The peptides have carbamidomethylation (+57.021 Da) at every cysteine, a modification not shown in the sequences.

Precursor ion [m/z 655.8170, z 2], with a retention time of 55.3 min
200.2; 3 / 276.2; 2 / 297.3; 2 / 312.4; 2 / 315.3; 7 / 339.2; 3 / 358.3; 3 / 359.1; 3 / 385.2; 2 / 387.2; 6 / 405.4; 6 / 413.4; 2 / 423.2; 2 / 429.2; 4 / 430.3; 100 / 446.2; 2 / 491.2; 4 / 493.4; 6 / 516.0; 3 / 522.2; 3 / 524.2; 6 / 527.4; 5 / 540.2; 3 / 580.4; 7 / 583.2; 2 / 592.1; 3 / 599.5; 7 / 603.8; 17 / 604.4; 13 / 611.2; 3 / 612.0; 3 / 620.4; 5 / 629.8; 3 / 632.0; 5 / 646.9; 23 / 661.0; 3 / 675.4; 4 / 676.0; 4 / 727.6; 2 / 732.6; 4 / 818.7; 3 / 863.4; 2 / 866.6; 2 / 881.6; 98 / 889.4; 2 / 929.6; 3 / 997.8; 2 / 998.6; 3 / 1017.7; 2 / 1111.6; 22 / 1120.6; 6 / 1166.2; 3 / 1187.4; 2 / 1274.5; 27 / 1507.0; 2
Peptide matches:
* AKDDPGFSAQFK | 0.99
Modifications: none | Monoisotopic mass: 1309.6303 Da | Intensity explained: 64% | Neutral mass: 1309.619 Da
Fragment assignments:
200.2  b2+
276.2  y2-H2O+
297.3  b3-H2O+
315.3  b3+
405.4  y3-NH3+
413.4  b4-NH3+
430.3  b4+
493.4  y4+
527.4  b5+
580.4  y5+
620.4  y11++
646.9  precursor-H2O++
727.6  y6+
881.6  y8+
889.4  b9+
1017.7  b10+
1111.6  y10+

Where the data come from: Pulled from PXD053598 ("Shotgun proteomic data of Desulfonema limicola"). Biological source: Desulfonema limicola str. Jadebusen. Sample details: strain: Jadebusen; material: cells; extract: whole-cell urea/thiourea lysate, tryptic in-solution digest (shotgun). The digest was prepared with trypsin. Measurements were performed with Bruker Daltonics amaZon series as the instrument. The fragment scans are low resolution (about ±0.5 m/z).